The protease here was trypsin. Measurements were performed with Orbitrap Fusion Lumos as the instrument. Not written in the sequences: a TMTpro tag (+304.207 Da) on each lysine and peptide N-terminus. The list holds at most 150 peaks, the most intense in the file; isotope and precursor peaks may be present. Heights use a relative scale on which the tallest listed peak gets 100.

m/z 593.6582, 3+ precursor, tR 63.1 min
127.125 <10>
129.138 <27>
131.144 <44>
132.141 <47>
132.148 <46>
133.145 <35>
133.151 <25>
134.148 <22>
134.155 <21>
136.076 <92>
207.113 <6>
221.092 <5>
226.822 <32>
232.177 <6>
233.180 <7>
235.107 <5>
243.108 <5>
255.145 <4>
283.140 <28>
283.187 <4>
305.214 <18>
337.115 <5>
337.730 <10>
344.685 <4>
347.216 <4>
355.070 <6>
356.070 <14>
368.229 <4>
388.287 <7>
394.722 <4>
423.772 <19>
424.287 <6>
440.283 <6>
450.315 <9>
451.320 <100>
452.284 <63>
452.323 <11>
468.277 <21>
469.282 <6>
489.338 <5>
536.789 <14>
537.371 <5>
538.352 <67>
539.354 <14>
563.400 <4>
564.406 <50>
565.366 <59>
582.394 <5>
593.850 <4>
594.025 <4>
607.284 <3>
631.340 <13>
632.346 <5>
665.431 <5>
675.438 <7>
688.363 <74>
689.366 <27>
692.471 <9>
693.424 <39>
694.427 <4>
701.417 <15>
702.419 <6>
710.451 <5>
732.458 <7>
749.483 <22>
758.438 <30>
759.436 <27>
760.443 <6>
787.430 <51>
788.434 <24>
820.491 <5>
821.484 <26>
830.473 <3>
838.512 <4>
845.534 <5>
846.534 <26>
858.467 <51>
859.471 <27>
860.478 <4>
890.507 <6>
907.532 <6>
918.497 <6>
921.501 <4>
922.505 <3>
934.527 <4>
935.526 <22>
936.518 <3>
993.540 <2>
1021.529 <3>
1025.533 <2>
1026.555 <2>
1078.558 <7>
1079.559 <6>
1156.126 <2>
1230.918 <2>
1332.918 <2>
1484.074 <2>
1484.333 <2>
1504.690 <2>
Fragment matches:
y1	451.320
y2	538.352
y3	701.417
y4	758.438
y5	921.501
b1	468.277
b2	631.340
b3	688.363
b4	787.430
b5	858.467
b6	1021.529
b7	1078.558
a1	440.283
a4	759.436
a5	830.473
a6	993.540
int AY-CO	207.113
int YG	221.092
int AY	235.107
Y immonium	136.076
cleaved tag	305.214
reporter ion	127.125
reporter ion	129.138
reporter ion	131.144
reporter ion	132.141
reporter ion	132.148
reporter ion	133.145
reporter ion	133.151
reporter ion	134.148
reporter ion	134.155
y1 iso1	452.323
b1 iso1	469.282
y2 iso1	539.354
b2 iso1	632.346
b3 iso1	689.366
y3 iso1	702.419
a4 iso1	760.443
b4 iso1	788.434
b5 iso1	859.471
b5 iso2	860.478
y5 iso1	922.505
b7 iso1	1079.559
Rank 1: YYGVAYGYSK (0.99)
Chemical formula: C73[13C]14H125N13[15N]4O22
Precursor error: -0.5 ppm
Another precursor seems to contribute: FIQQNPGQLK (3+), giving y2 564.406, b2 565.366, b3 693.424, y4 749.483, b4 821.484, y5 846.534, b5 935.526